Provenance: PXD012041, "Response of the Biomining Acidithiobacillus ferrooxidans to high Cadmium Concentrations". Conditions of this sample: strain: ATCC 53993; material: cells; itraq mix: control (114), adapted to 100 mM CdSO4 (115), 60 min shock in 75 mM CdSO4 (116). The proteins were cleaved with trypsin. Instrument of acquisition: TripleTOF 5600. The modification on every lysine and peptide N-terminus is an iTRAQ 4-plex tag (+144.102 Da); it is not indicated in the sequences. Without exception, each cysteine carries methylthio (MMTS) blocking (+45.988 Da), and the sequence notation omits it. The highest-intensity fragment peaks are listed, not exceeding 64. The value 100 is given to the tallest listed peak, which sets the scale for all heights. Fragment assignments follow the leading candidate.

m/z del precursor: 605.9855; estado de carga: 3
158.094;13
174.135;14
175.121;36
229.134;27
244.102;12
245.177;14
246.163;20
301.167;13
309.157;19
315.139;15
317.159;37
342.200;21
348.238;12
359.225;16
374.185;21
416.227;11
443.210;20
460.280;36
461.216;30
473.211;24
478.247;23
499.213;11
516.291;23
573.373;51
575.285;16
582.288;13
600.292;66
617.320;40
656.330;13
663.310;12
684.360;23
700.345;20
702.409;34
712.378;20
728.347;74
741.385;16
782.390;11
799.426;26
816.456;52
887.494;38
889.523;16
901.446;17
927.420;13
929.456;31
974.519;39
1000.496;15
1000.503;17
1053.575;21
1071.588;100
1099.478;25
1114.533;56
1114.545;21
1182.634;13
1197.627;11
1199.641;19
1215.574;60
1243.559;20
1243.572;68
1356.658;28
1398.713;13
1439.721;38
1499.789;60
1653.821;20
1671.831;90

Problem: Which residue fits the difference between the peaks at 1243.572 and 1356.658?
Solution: The spacing comes out at 113.086. That corresponds to leucine or isoleucine (L/I), residue mass 113.084.

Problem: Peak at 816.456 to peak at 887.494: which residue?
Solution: A gap of 71.038 fits alanine (A), residue mass 71.037.

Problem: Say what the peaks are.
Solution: y1-NH3 158.09 | a1 174.14 | y1 175.12 | y2-NH3 229.13 | b5^2 309.16 | b2 317.16 | b3 374.19 | y4 460.28 | b4 461.22 | PSANE internal 499.21 | y5 573.37 | b5-NH3 600.29 | b5 617.32 | y6 702.41 | b6-NH3 728.35 | y14-H2O^2 741.39 | y7-NH3 799.43 | y7 816.46 | y8 887.49 | b8 929.46 | y9 974.52 | b9 1000.50 | y10-H2O 1053.58 | y10 1071.59 | b10 1114.53 | y11-NH3 1182.63 | y11 1199.64 | b11 1243.57 | b12 1356.66 | b13-H2O 1439.72 | y14 1499.79

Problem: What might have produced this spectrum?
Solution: {"GDGSRQPSANELTIAR": 0.99}